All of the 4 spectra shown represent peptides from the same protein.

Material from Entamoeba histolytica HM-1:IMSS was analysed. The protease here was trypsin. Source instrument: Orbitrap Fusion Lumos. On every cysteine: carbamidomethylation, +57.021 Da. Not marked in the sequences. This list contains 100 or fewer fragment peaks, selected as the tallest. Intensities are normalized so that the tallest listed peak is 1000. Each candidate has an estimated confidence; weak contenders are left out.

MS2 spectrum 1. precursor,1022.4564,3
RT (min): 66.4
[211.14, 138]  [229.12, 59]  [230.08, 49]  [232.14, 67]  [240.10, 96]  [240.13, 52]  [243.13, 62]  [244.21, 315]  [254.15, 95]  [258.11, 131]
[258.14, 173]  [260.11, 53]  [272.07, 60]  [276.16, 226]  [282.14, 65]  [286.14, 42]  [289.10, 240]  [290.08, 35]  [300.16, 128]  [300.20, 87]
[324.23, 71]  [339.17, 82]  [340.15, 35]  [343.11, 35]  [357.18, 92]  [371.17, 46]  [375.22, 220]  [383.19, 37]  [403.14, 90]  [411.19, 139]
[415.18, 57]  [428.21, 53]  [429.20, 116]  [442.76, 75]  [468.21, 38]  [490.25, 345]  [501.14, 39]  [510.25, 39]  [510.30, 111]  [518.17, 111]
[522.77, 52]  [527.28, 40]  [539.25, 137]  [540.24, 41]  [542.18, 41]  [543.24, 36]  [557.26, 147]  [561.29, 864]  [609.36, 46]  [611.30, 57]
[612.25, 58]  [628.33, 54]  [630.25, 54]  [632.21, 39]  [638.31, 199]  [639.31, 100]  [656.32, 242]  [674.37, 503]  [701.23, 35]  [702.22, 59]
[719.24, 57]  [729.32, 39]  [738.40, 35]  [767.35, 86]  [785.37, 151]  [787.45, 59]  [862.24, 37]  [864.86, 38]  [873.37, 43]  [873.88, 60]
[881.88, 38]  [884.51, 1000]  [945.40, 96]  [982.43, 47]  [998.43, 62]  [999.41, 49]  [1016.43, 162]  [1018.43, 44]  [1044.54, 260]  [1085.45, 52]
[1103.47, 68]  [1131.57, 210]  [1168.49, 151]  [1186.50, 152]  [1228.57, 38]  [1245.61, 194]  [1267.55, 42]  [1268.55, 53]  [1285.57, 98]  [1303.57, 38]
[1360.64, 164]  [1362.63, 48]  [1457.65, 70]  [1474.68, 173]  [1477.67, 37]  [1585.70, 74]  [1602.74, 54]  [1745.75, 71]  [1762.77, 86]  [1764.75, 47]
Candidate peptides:
1. EGIEQVECASTVCQNDNSCPIIADVEK (almost certain)
Assignments: 884.51 is y8; 561.29 is y5; 674.37 is y6; 490.25 is y4; 1044.54 is y9; 656.32 is b6; 289.10 is internal CQ; 276.16 is y2; 375.22 is y3; 1131.57 is y10; 638.31 is b6-H2O; 1245.61 is y11; 1474.68 is y13; 258.14 is y2-H2O; 1360.64 is y12; 1016.43 is b9; 1186.50 is b11-H2O; 785.37 is b7; 557.26 is b5; 411.19 is b4-H2O; 211.14 is internal PI; 539.25 is b5-H2O; 258.11 is internal EQ; 300.16 is b3; 429.20 is b4; 518.17 is internal CQND; 510.30 is internal PIIAD; 1285.57 is b12-H2O; 945.40 is b8; 240.10 is internal EQ-H2O; 357.18 is internal EQV; 403.14 is internal CQN; 1762.77 is y15; 767.35 is b7-H2O; 339.17 is internal EQV-H2O; 442.76 is y8^2+; 1585.70 is y14-NH3; 1745.75 is y15-NH3; 324.23 is internal PII; 1457.65 is y13-NH3; 1103.47 is b10; 282.14 is b3-H2O; 998.43 is b9-H2O; 243.13 is internal IE; 272.07 is internal EC-H2O; 873.88 is y15-NH3^2+ M+1; 787.45 is y7; 229.12 is internal VE; 415.18 is internal ADVE; 1602.74 is y14; 628.33 is a6; 428.21 is internal GIEQ; 260.11 is internal VC; 1085.45 is b10-H2O; 522.77 is y9^2+; 999.41 is b9-NH3; 230.08 is internal ND; 371.17 is internal CPI; 609.36 is internal PIIADV; 873.37 is y15-NH3^2+; 286.14 is internal ADV; 1303.57 is b12; 881.88 is y15^2+; 290.08 is internal EC

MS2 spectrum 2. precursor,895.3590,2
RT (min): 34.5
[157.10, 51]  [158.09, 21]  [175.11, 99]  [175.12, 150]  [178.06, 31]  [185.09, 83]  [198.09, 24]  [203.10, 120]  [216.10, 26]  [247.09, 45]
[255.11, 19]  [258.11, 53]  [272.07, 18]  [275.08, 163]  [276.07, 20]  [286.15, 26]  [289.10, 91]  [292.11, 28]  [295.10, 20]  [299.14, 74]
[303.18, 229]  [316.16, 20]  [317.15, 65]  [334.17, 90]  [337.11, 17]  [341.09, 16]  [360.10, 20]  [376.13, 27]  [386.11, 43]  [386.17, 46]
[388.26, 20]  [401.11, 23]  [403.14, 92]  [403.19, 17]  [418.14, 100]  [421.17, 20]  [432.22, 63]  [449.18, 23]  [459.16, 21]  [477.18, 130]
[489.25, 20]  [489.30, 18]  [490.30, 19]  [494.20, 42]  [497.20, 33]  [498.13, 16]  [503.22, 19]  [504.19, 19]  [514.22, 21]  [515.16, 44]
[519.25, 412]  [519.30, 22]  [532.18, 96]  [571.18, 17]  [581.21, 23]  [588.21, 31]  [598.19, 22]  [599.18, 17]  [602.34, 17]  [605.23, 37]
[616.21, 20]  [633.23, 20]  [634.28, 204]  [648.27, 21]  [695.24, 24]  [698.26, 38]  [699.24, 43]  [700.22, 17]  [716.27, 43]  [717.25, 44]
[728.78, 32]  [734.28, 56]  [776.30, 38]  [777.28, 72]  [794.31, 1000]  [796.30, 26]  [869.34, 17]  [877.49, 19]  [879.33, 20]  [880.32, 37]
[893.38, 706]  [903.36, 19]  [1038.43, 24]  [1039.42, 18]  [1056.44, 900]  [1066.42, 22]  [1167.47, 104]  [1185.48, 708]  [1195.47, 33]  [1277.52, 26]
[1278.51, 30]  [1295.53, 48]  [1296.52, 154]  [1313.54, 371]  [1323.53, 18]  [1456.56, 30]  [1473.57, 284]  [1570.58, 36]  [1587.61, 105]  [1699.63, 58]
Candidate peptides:
1. TTNCQEYVCDSEQR (almost certain)
Assignments: 794.31 is y6; 1056.44 is y8; 1185.48 is y9; 893.38 is y7; 519.25 is y4; 1313.54 is y10; 1473.57 is y11; 303.18 is y2; 634.28 is y5; 275.08 is internal NC; 1296.52 is y10-NH3; 175.12 is y1; 477.18 is b4; 203.10 is b2; 1587.61 is y12; 1167.47 is y9-H2O; 418.14 is internal CQE; 175.11 is a2; 532.18 is internal NCQE; 403.14 is internal NCQ; 289.10 is internal CQ; 185.09 is b2-H2O; 299.14 is b3-H2O; 777.28 is y6-NH3; 317.15 is b3; 432.22 is y3; 734.28 is b6; 258.11 is internal QE; 1295.53 is y10-H2O; 247.09 is internal NC-CO; 717.25 is b6-NH3; 716.27 is b6-H2O; 776.30 is y6-H2O; 880.32 is b7-NH3; 605.23 is b5; 1570.58 is y12-NH3; 728.78 is y11-NH3^2+; 588.21 is b5-NH3; 1456.56 is y11-NH3; 376.13 is internal TNC; 286.15 is y2-NH3; 216.10 is internal TN; 1038.43 is y8-H2O; 198.09 is internal TN-H2O; 449.18 is a4; 581.21 is internal CQEY; 459.16 is b4-H2O; 648.27 is y10-H2O^2+; 158.09 is y1-NH3; 421.17 is internal QEY; 276.07 is internal CD; 879.33 is b7-H2O; 504.19 is internal TNCQ; 1039.42 is y8-NH3

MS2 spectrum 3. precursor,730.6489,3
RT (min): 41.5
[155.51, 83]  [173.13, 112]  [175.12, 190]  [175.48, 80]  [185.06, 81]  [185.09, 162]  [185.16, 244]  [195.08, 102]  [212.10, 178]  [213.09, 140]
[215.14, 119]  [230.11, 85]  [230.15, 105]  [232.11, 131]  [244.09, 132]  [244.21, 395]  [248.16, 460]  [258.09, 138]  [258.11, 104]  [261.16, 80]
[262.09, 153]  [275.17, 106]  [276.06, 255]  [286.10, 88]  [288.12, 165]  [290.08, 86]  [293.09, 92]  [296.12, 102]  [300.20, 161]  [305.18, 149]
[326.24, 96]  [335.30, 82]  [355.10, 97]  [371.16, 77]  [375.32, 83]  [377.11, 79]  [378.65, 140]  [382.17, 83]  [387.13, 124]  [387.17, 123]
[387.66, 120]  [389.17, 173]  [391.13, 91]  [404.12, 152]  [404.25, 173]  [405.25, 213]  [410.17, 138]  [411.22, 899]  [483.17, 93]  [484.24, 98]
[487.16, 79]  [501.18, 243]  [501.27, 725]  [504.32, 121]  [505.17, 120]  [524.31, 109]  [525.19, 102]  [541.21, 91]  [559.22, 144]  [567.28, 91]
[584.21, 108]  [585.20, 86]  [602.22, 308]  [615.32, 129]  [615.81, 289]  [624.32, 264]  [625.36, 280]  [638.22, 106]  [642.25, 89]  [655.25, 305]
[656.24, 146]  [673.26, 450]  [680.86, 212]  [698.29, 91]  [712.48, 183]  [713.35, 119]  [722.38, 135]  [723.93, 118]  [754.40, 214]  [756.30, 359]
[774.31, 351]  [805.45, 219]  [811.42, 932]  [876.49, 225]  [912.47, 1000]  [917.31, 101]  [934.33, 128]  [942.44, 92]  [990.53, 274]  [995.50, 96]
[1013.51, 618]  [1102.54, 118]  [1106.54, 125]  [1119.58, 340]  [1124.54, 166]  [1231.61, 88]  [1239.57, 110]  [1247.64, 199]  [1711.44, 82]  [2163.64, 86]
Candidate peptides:
1. NPCETATCDQTTGETIYTK (almost certain)
Assignments: 912.47 is y8; 811.42 is y7; 411.22 is y3; 1013.51 is y9; 248.16 is y2; 673.26 is b6; 756.30 is b7-H2O; 774.31 is b7; 602.22 is b5; 655.25 is b6-H2O; 625.36 is y5; 276.06 is internal CD; 501.18 is b4; 754.40 is y6; 212.10 is b2; 389.17 is internal TTGE; 1124.54 is y10-NH3; 288.12 is internal TGE; 262.09 is internal TC; 404.12 is internal CDQ; 656.24 is b6-NH3; 559.22 is internal PCETA; 258.09 is internal PC; 244.09 is internal DQ; 387.13 is internal PCE; 505.17 is internal TCDQ; 215.14 is internal TI; 1239.57 is y11-NH3; 524.31 is y4; 584.21 is b5-H2O; 230.15 is y2-H2O; 195.08 is b2-NH3; 917.31 is b8-NH3; 355.10 is b3-NH3; 995.50 is y9-H2O; 483.17 is b4-H2O; 391.13 is internal CET; 585.20 is b5-NH3; 290.08 is internal CE; 230.11 is internal QT; 377.11 is internal TCD

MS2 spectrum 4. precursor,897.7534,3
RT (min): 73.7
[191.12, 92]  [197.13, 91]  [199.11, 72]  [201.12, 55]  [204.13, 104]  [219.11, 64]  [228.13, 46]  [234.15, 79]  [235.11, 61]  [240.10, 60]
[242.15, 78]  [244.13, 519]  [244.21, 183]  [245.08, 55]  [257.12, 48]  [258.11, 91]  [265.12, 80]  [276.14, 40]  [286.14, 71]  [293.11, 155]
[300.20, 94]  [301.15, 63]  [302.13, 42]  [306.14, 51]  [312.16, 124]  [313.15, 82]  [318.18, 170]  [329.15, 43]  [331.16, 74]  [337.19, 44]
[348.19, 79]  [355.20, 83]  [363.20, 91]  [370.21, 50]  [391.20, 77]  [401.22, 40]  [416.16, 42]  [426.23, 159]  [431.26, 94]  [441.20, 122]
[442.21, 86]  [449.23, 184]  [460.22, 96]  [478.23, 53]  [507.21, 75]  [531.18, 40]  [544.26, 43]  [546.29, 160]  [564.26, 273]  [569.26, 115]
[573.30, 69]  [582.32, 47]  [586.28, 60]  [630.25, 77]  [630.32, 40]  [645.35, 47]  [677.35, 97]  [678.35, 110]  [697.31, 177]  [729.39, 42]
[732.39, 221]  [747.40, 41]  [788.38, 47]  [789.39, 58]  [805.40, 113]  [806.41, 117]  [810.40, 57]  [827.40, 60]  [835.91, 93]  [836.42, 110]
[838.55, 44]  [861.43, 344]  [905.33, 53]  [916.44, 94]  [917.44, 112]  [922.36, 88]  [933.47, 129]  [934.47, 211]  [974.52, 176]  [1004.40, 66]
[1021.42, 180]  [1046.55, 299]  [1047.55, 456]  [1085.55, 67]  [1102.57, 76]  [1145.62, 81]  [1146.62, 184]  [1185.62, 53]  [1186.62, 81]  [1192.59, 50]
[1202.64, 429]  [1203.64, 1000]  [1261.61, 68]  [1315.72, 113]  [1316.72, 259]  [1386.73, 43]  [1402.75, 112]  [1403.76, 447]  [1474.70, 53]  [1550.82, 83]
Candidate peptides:
1. YEVDWDNVPVDEQQIESVDINGK (almost certain)
Assignments: 861.43 is y8; 732.39 is y7; 1021.42 is b8; 697.31 is internal PVDEQQ; 974.52 is y9; 318.18 is y3; 546.29 is y5; 293.11 is b2; 933.47 is y17-H2O^2+; 312.16 is internal PVD; 441.20 is internal PVDE; 569.26 is internal PVDEQ; 836.42 is y15^2+ M+1; 204.13 is y2; 431.26 is y4; 835.91 is y15^2+; 922.36 is b7; 265.12 is a2; 1102.57 is y10; 507.21 is b4; 1085.55 is y10-NH3; 1004.40 is b8-NH3; 301.15 is y3-NH3; 827.40 is y15-NH3^2+; 905.33 is b7-NH3; 1474.70 is y13; 370.21 is internal QQI; 645.35 is y6; 329.15 is internal DNV; 302.13 is internal SVD; 416.16 is internal WDN; 531.18 is internal DWDN
Likely also present: TAAFSIGVLQQIDTNSK (2+, m/z 896.98): 234.15 is y2; 244.13 is b3; 348.19 is y3; 391.20 is b4; 449.23 is y4; 478.23 is b5; 564.26 is y5; 677.35 is y6; 747.40 is b8; 805.40 is y7; 1046.55 is y9; 1145.62 is y10; 1202.64 is y11; 1315.72 is y12; 1402.75 is y13

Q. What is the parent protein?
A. Galactose/N-acetyl-D-galactosamine lectin heavy subunit 2 (hgl2, P23502).

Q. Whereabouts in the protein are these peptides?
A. YEVDWDNVPVDEQQIESVDINGK (117-139), TTNCQEYVCDSEQR (529-542), EGIEQVECASTVCQNDNSCPIIADVEK (1010-1036), NPCETATCDQTTGETIYTK (1123-1141).

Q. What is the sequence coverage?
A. Sequence coverage is 6% (83 of 1286 residues).